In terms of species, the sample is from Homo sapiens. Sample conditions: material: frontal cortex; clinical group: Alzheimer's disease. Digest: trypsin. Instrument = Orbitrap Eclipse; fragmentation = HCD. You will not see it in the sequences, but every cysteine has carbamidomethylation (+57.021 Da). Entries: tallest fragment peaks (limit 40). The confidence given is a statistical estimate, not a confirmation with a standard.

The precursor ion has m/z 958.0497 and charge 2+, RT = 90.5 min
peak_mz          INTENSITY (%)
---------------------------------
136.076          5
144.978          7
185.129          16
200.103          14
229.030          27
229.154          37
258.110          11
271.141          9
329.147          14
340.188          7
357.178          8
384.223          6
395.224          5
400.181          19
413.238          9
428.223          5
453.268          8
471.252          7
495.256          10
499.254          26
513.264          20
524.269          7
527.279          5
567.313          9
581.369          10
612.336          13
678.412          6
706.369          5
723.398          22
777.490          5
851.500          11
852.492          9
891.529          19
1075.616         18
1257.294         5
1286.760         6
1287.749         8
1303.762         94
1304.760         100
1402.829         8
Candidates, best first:
* IAAQEVPIEIKPVNPSPL (prob. 0.99)
Theoretical neutral mass: 1914.0826 Da; Precursor error: +1.2 ppm; Explained intensity: 76%; Bonds covered: 9 of 17; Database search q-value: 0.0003; Source protein: Acyl-coenzyme A thioesterase 8 (ACOT8, O14734); Position in protein: 178-195; Taxon: Homo sapiens; Observed mass: 1914.085 Da; Order not shown by the fragments: I1-A2, A3-Q4, P7-I10, P12-V13, P15-S16, P17-L18
Ions assigned:
b2 185.13
internal-AQ 200.10
y2 229.15
internal-QE 258.11
internal-AAQ 271.14
internal-AQE 329.15
internal-PIE 340.19
internal-QEV 357.18
b4 384.22
y4-H2O 395.22
internal-AAQE 400.18
y4 413.24
internal-PIEI 453.27
b5-H2O 495.26
b5 513.26
y5 527.28
b6 612.34
internal-PIEIKP 678.41
y7-NH3 706.37
y7 723.40
y8 851.50
y10-H2O 1075.62
y12 1303.76
y12 13C 1304.76
y13 1402.83